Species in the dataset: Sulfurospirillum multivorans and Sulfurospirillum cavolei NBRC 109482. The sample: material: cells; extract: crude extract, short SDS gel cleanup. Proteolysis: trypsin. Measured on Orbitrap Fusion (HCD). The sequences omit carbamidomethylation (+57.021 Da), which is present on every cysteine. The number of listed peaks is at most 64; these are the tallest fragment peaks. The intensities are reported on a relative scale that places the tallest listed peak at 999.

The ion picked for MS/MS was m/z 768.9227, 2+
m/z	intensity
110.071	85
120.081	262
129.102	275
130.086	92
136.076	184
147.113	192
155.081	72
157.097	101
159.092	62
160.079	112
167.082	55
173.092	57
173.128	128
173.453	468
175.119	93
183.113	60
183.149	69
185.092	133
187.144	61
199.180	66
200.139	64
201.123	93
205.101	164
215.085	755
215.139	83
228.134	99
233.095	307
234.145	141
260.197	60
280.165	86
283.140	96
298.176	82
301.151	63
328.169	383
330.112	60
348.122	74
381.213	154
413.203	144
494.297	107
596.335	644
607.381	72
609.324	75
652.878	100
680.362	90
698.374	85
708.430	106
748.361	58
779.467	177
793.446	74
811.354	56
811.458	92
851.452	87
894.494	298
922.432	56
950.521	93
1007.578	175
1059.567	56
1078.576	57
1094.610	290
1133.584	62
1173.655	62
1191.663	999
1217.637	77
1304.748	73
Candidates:
1. MTLPSLDATLLFSK [secure]
Molecular formula: C70H117N15O21S | Calculated monoisotopic mass: 1535.8269 Da | Share of listed intensity explained: 72% | Bond coverage: 12 of 13 | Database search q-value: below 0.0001 | Protein: Membrane-bound AsmA1 family protein (SMUL_1440, A0AA86ANI8) | Location: 473-486 | Organism: Sulfurospirillum multivorans | Neutral mass: 1535.831 Da
Ion assignments: y11 (1191.663) | b2-18 (215.085) | y11(2+) (596.335) | b3-18 (328.169) | b2 (233.095) | y8 (894.494) | y10 (1094.610) | y1-18 (129.102) | imm. F (120.081) | y1 (147.113) | y7 (779.467) | y9 (1007.578) | a2 (205.101) | y3 (381.213) | int. PSLD (413.203) | y2 (234.145) | int. PS (185.092) | int. SL-28 (173.128) | y4 (494.297) | y6 (708.430) | int. PS-28 (157.097) | y12(2+) (652.878) | int. SL (201.123) | y1-17 (130.086) | int. LPS-18 (280.165) | int. TL (215.139) | int. LPS (298.176) | y12 (1304.748) | int. AT-18 (155.081) | y5 (607.381) | y11-18 (1173.655) | int. TL-28 (187.144) | int. SL-18 (183.113) | int. AT (173.092) | int. PS-18 (167.082)